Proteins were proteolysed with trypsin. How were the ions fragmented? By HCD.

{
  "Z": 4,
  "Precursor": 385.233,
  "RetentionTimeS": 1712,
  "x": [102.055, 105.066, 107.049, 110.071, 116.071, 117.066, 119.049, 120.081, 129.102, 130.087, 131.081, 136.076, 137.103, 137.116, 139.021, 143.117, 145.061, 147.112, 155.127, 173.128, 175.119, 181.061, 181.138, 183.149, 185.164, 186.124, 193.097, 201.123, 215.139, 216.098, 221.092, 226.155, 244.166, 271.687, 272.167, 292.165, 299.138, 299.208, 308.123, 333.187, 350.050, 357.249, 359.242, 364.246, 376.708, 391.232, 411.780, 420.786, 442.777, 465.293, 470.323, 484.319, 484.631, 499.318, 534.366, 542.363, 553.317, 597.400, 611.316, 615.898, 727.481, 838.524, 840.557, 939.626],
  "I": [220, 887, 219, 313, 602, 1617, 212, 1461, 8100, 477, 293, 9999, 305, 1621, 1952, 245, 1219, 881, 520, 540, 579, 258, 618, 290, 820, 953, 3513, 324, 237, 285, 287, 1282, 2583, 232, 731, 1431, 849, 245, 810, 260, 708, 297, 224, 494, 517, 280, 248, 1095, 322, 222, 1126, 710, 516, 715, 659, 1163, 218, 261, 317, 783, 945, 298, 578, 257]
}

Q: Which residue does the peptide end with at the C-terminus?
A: K, lysine.

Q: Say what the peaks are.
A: 147.11 (y1 +K) | 244.17 (y2 +P) | 357.25 (y3 +L) | 542.36 (y5 +GK) | 271.69 (y5++) | 727.48 (y7 +GK) | 364.25 (y7++) | 840.56 (y8 +L) | 420.79 (y8++) | 939.63 (y9 +V) | 470.32 (y9++) | 534.37 (y10++ +K) | 615.90 (y11++ +Y) | 465.29 (y12+++ +Y) | 145.06 (b2 +SG) | 308.12 (b3 +Y) | 129.10 (y1-H2O) | 130.09 (y1-NH3) | 226.16 (y2-H2O) | 117.07 (a2) | 186.12 (int GK) | 193.10 (int GY-CO) | 221.09 (int GY) | 292.17 (int YK) | 299.21 (int LGK) | 391.23 (int YKV) | 136.08 (Y immonium)

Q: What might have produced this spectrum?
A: SGYYKVLGKGKLPK
Estimated confidence: 99%
Alternatives: none

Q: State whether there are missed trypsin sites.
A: Missed cleavage count: 3; located after K5, K9 and K11.